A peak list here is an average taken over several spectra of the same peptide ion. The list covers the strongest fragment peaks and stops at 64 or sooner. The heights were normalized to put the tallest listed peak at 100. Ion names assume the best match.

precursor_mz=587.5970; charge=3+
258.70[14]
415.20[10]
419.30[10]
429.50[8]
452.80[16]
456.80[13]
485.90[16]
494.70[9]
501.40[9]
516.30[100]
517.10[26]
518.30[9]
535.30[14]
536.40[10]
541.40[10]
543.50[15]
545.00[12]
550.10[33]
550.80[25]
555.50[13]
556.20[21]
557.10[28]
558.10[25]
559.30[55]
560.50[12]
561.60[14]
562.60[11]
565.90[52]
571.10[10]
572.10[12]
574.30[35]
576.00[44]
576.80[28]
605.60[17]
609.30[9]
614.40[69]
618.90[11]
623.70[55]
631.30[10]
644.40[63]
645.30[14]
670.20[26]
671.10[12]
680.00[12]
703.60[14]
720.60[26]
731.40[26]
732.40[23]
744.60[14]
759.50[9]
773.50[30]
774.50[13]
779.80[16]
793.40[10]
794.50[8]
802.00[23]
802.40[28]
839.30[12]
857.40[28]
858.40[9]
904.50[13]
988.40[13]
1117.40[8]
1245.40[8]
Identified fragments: {"y3": 419.30, "b8^2+": 429.50, "y8^2+": 452.80, "b9-H2O^2+": 485.90, "b9^2+": 494.70, "y4": 516.30, "b10^2+": 559.30, "y11^2+": 614.40, "b12^2+": 623.70, "y6": 644.40, "y6 M+1": 645.30, "y12^2+": 680.00, "y13^2+": 744.60, "y7": 773.50, "y7 M+1": 774.50, "y14^2+": 802.00, "b8": 857.40, "b8 M+1": 858.40, "y8": 904.50, "b9": 988.40, "b10": 1117.40, "b12": 1245.40}
Best match: TGDEMHSVMEAGPMLR
Confidence: confident
Alternatives: nothing close
PTMs: none
Chemical formula: C71H117N21O25S3
Monoisotopic mass: 1759.7692 Da
Protein: Malate synthase G (glcB, P37330)
Protein positions: 457-472

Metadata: In terms of species, the sample is from Escherichia coli. Fragmentation by CID. Low-resolution MS/MS; allow 0.5 m/z on fragment masses.